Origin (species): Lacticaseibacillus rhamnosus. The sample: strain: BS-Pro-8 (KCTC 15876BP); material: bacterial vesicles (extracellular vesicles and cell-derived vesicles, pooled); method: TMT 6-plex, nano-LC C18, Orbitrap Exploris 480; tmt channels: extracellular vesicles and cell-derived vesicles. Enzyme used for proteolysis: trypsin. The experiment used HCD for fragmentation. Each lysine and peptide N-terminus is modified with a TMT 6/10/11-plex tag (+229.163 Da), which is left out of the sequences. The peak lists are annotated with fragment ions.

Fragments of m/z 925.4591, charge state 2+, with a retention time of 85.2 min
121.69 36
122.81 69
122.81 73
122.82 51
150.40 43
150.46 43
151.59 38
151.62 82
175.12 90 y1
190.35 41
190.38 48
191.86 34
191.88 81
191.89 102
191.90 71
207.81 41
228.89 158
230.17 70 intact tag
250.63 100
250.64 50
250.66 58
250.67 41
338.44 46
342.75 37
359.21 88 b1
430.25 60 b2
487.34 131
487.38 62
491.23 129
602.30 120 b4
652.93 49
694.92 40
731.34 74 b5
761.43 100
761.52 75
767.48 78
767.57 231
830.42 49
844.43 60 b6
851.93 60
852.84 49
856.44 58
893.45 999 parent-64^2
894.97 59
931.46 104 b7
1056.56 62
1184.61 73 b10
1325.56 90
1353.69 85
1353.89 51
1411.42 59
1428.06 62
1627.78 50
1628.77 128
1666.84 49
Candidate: EAGDELSPGVNMM(+15.99)VR (uncertain, 45%); or EAGDELSPGVNM(+15.99)MVR (uncertain, 40%)
Same sequence; the site is what is uncertain.
Protein match: DNA-directed RNA polymerase subunit beta (rpoB, A0AAQ2MYH5); Organism: Lacticaseibacillus rhamnosus; Measured neutral mass: 1848.904 Da